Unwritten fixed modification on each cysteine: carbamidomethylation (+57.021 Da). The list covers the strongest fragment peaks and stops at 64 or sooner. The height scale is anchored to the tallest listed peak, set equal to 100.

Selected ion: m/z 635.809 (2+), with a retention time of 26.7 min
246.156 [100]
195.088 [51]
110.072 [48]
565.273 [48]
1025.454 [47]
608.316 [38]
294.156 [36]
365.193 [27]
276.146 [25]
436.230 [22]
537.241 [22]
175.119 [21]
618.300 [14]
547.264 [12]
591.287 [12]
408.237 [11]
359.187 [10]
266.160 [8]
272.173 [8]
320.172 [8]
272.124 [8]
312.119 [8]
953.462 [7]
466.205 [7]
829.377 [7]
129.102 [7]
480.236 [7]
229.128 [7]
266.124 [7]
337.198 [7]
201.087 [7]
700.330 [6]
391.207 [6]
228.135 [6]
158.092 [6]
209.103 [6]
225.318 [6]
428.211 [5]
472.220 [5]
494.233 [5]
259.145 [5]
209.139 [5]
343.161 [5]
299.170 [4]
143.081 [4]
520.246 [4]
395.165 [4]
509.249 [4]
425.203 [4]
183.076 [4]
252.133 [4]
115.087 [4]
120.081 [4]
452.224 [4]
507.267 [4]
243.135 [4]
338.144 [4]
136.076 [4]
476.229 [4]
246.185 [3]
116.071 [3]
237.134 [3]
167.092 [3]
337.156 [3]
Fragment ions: 175.119: y(1), 246.156: y(2), 359.187: y(6)^2, 183.076: b(2), 312.119: b(3), 425.203: b(4), 1025.454: b(9), 158.092: y(1)-NH3, 229.128: y(2)-NH3, 829.377: y(7)-NH3
Call: (-17.03)-QAELEAERDAR (secure, 98%)
Elemental formula: C51H83N17O21; Calculated monoisotopic mass: 1269.5949 Da; Bonds covered: 6 of 10; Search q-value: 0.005; From protein: Phenylalanine--tRNA ligase alpha subunit (pheS, A0ABY6I2P5); Observed mass: 1269.603 Da; Stretches of unproven order: Q1-A2, A6-D9

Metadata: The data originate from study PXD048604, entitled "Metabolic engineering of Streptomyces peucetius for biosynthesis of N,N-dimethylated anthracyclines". Derived from Streptomyces peucetius subsp. caesius. Digest: trypsin. Spectra were acquired by HCD fragmentation; the instrument was Q Exactive HF.